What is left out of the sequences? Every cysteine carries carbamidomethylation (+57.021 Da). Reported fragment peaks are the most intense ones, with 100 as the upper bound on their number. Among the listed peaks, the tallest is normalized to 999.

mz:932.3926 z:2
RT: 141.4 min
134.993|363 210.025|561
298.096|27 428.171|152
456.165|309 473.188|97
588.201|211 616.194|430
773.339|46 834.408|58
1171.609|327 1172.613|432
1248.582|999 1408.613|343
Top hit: SCAHCPWMAMNTLER (0.90)
Modifications: only the fixed ones; Precursor error: +1.2 ppm; Intensity explained: 59%; Backbone bonds with an ion: 4 of 14; Source protein: Quinolinate synthase (nadA, A5VZW1); Organism: Pseudomonas putida; Measured neutral mass: 1862.771 Da; Order not shown by the fragments: S1-A3, P6-M8, A9-R15
Fragment matches:
- 298.096: internal HC
- 428.171: a4
- 456.165: b4
- 588.201: a5
- 616.194: b5
- 773.339: y12^2
- 834.408: y7
- 1248.582: y10
- 1408.613: y11

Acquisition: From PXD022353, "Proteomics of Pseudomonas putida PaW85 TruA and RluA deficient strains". The specimen is from Pseudomonas putida KT2440. Sample details: strain: PaW85 (KT2440 isogenic); material: whole cells; genotype: truA deletion; medium: M9 glucose + casamino acids; time: mid-log phase. Peptides were generated by digestion with trypsin. Recorded on LTQ Orbitrap XL.